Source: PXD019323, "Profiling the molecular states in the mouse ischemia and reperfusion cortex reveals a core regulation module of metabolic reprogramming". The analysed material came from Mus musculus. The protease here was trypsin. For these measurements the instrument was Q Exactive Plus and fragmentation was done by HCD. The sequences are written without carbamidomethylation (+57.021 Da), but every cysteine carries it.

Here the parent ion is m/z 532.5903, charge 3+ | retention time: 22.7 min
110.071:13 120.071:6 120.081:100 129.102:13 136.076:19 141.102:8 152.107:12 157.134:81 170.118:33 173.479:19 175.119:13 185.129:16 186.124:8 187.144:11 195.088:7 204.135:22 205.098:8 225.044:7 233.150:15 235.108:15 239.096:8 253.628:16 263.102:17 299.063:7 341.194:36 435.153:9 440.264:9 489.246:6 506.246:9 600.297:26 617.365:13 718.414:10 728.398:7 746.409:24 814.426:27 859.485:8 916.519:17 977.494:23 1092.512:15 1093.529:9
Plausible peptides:
- ALGDFDYK[+86.0368]CVHGK (prob. 90%)
Modifications: hydroxyisobutyrylation on K8; Chemical formula: C71H106N18O22S; Precursor error: +2.6 ppm; Intensity explained: 64%; Bond coverage: 8 of 12; Protein's organism: Mus musculus; Neutral mass: 1594.749 Da; Stretches of unproven order: A1-L2, G3-F5, G12-K13
Fragment matches:
mz,ion
120.081,imm F
157.134,a2+
341.194,y3+
814.426,y6+
600.297,y5+
977.494,y7+
204.135,y2+
136.076,imm Y
263.102,internal-DF
185.129,b2+
1092.512,y8+
235.108,internal-DF-CO
129.102,y1-H2O+
110.071,imm H
440.264,y4+
435.153,internal-GDFD
186.124,y2-H2O+
195.088,internal-HG
489.246,y7++